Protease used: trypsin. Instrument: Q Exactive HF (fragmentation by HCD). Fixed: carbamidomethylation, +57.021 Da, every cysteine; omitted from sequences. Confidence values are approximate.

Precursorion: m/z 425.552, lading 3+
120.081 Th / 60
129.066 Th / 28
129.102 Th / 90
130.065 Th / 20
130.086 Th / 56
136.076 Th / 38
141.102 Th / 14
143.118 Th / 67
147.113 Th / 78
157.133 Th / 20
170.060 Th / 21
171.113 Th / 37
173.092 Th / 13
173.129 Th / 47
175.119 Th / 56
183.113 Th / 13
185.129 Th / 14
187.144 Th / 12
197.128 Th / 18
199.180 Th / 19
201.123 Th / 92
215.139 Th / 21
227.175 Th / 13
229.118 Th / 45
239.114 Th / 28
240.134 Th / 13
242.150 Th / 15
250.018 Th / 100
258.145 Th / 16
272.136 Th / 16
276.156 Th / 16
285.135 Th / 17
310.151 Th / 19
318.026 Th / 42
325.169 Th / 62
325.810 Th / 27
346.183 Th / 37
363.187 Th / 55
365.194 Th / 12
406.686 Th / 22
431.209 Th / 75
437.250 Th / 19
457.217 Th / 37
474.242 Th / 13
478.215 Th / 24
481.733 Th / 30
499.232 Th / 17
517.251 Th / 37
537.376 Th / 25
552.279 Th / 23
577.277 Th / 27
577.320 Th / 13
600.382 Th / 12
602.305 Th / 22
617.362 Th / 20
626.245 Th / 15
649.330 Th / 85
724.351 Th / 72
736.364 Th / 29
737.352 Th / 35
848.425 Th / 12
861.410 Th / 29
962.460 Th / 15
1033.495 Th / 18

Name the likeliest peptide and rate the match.
  AGIATHFVDSEK (0.99)

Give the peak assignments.
120.08 is imm(F), 129.07 is b(2), 129.10 is y(1)-H2O, 130.09 is y(1)-NH3, 147.11 is y(1), 173.09 is y(3)-H2O++, 242.15 is b(3), 258.15 is y(2)-H2O, 276.16 is y(2), 310.15 is internal ATH, 363.19 is y(3), 431.21 is y(7)++, 457.22 is internal ATHF, 478.22 is y(4), 481.73 is y(8)++, 499.23 is internal HFVD, 517.25 is y(9)++, 577.28 is y(5), 602.31 is y(11)++, 724.35 is y(6), 861.41 is y(7), 962.46 is y(8), 1033.50 is y(9)

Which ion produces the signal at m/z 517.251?
m/z 517.251, ion y(9)++, the last 9 residues (ATHFVDSEK), charge 2+.

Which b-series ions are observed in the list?
b2 and b3.